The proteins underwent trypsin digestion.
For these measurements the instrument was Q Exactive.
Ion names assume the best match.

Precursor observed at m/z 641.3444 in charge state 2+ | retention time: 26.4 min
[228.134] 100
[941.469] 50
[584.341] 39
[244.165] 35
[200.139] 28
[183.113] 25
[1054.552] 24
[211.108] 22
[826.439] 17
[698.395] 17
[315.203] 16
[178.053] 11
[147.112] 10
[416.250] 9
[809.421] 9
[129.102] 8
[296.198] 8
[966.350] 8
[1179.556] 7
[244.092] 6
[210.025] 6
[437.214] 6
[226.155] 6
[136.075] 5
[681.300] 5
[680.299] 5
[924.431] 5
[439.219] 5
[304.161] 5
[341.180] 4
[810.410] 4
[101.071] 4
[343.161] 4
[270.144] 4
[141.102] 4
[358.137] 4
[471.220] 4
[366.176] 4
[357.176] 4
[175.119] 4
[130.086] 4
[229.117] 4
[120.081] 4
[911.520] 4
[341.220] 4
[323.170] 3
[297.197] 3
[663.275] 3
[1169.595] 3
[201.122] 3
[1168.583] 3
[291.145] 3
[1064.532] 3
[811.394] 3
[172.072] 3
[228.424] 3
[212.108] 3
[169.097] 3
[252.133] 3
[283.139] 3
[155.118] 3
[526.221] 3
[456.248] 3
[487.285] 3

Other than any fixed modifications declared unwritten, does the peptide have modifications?
No modification to report.

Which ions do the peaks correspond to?
101.071 imm Q; 129.102 y1-H2O; 130.086 y1-NH3; 141.102 int(PA-CO); 147.112 y1; 169.097 int(PA); 200.139 a2; 201.122 int(ID-CO); 211.108 b2-NH3; 226.155 y2-H2O; 228.134 b2; 229.117 int(ID); 244.092 int(DQ); 244.165 y2; 252.133 int(PAT-H2O); 270.144 int(PAT); 283.139 int(NPA); 315.203 y3; 341.180 y7-NH3++; 341.220 b3; 343.161 int(NID); 357.176 int(IDQ); 358.137 int(DQN); 416.250 y4; 439.219 b4-NH3; 456.248 b4; 471.220 int(NIDQ); 487.285 y5; 584.341 y6; 809.421 y8-NH3; 826.439 y8; 941.469 y9; 1054.552 y10

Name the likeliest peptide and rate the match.
LNIDQNPATAPK
Chance of being right: 99%

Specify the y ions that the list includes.
y1, y2, y3, y4, y5, y6, y8, y9 and y10.